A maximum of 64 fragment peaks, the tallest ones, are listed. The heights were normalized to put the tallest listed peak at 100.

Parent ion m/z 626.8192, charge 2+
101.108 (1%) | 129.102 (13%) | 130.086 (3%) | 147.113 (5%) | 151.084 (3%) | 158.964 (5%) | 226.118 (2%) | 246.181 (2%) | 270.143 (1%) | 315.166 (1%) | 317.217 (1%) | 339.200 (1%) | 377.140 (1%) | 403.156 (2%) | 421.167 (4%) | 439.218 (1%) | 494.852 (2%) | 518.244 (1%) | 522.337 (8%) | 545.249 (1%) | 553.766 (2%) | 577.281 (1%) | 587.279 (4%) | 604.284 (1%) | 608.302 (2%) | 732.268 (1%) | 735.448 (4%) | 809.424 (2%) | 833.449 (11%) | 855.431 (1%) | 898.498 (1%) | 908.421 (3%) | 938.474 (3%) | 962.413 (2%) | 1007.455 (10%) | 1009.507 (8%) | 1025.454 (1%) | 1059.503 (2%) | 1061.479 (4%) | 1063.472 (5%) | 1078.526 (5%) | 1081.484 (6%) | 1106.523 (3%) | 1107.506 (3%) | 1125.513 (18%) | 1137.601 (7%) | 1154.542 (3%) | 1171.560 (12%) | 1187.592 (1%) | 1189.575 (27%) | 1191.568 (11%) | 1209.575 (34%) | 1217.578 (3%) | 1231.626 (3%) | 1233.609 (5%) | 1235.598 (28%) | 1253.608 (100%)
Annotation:
ion	m/z
imm K	101.108
y1-H2O	129.102
y1-NH3	130.086
y1	147.113
b2-H2O	226.118
y2	246.181
b3	315.166
y3	317.217
b10-NH3^2+	545.249
b10^2+	553.766
y8	938.474
b9	1007.455
y9	1009.507
a10	1078.526
b10	1106.523
y10	1137.601
Best match: DKAEGHYIAVK with a sodium ion in place of a proton (+21.982 Da); the site is not settled [40%]
Observed mass: 1251.624 Da

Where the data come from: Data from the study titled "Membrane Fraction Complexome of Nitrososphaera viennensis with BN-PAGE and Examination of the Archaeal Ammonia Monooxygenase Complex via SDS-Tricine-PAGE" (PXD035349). The sample was sourced from Nitrososphaera viennensis EN76. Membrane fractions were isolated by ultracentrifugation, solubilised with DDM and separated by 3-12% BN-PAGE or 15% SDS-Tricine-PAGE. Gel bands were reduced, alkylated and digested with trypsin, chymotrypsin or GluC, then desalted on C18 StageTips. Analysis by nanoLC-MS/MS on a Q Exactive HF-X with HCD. Sample details: strain: EN76; material: membrane fraction; medium: freshwater medium with ammonium chloride and pyruvate; setting: continuous bioreactor culture; extract: n-dodecyl-beta-D-maltoside solubilised membrane proteins, gel bands. The proteins had been digested by trypsin. Multiply charged fragments may be listed at their singly charged m/z, since the data were charge-deconvoluted.